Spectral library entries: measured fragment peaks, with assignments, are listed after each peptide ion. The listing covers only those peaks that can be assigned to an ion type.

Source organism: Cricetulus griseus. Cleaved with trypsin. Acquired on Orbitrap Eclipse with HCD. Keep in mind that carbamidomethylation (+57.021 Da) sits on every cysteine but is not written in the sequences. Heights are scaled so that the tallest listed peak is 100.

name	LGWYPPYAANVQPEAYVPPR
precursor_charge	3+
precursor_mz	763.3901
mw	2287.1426
mz|INTENSITY (%)|ion
159.092|30|immonium W
175.119|35|y1
298.140|14|int(PEA)
357.193|23|b3
369.225|32|y3
464.750|22|y8^2
468.293|10|y4
492.261|13|a4
520.258|12|b4
614.296|18|int(PPYAAN)
631.358|13|y5
702.390|34|y6
831.435|9|y7
877.428|12|b7
884.957|37|y16^2
928.490|100|y8
1056.549|16|y9
1057.553|19|y9 iso1
1133.541|13|b10
1360.668|9|b12
Match confidence: near certain

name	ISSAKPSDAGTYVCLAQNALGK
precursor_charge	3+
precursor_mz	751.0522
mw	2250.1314
mz|INTENSITY (%)|ion
186.124|61|y2-18
200.140|17|int(AK)
201.124|15|b2
204.135|39|y2
242.151|8|int(ALG)
246.127|9|int(CL-28)
274.122|8|int(CL)
317.219|16|y3
388.257|12|y4
487.288|10|b5
487.759|12|y9^2
499.253|18|b11-18^2
502.299|20|y5
508.259|9|b11^2
580.785|17|b12-18^2
613.332|12|y6-17
630.359|29|y6
671.372|12|b7
701.396|76|y7
814.480|47|y8
914.458|15|b10
957.488|25|y9-17
967.970|9|b19^2
968.476|20|b19^2 iso1
974.511|100|y9
997.497|45|b11-18
1015.508|46|b11
1073.578|35|y10
1178.571|29|b12
1236.641|9|y11
1277.640|19|b13
Match confidence: near certain

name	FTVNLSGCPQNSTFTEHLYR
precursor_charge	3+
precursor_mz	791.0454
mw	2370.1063
mz|INTENSITY (%)|ion
173.128|7|int(TV-28)
175.119|17|y1
186.123|4|int(VN-28)
200.139|12|int(NL-28)
201.123|15|int(TV)
214.118|17|int(VN)
221.128|29|a2
226.118|17|int(PQ)
228.134|12|int(NL)
231.113|35|b2-18
249.123|32|b2
305.091|7|int(SGC)
315.166|13|int(TVN)
327.203|6|int(VNL)
330.181|20|b3-18
338.182|18|y2
340.162|11|int(PQN)
445.209|5|b4-17
451.267|11|y3
462.235|15|b4
575.320|9|b5
588.326|21|y4
689.825|5|y11-17^2
698.337|5|y11^2
717.368|13|y5
737.860|8|y12-18^2
738.353|17|y12-17^2
746.864|100|y12^2
818.416|19|y6
826.880|12|y13^2
855.390|20|y14^2
889.901|6|y15-18^2
890.396|14|y15-17^2
898.906|53|y15^2
955.447|17|y16^2
965.485|22|y7
1003.962|9|y17-17^2
1012.470|26|y17^2
1062.003|10|y18^2
1062.504|16|y18^2 iso1
1066.535|23|y8
1153.565|26|y9
1267.609|29|y10
1395.668|6|y11
1475.696|5|y12-17
1492.721|44|y12
Match confidence: near certain